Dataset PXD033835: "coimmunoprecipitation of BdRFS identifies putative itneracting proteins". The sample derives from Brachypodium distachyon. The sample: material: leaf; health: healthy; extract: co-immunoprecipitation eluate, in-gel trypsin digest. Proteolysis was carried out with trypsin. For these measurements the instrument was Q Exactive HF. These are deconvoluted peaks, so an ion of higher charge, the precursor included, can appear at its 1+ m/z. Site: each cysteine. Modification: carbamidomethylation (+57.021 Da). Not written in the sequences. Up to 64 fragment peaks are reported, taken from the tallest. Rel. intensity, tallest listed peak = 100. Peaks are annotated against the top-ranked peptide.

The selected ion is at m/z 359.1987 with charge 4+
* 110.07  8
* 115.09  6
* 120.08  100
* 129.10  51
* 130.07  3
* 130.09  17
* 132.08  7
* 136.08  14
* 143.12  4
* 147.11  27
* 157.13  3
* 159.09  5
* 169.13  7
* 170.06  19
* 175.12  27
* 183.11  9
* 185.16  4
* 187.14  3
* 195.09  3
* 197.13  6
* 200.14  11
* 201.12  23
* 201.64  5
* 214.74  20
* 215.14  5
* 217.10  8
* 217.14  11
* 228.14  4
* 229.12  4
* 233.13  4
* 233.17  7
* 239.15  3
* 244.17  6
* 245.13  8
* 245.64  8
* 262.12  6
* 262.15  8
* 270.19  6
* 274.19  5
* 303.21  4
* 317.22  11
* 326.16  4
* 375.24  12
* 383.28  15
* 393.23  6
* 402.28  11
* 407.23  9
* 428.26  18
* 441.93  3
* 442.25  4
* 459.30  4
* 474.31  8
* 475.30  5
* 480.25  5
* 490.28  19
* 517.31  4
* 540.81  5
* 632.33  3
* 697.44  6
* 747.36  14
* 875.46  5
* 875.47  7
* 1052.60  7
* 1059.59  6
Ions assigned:
120.08 F immonium
129.10 y1-H2O
130.09 y1-NH3
147.11 y1
201.64 y3++
233.17 a2
303.21 y2
402.28 y3
517.31 y4
632.33 y5
747.36 y6
875.46 y7
1059.59 y9
Suggested sequence: LFNLAKDDDVRK - high
Modified residues: none | Calculated mass: 1432.7674 Da | Mass error: -1.2 ppm | Explained intensity: 38% | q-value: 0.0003 | Species: Brachypodium distachyon | Precursor neutral mass: 1432.766 Da | Residues the ladder does not order: L1-N3, L4-A5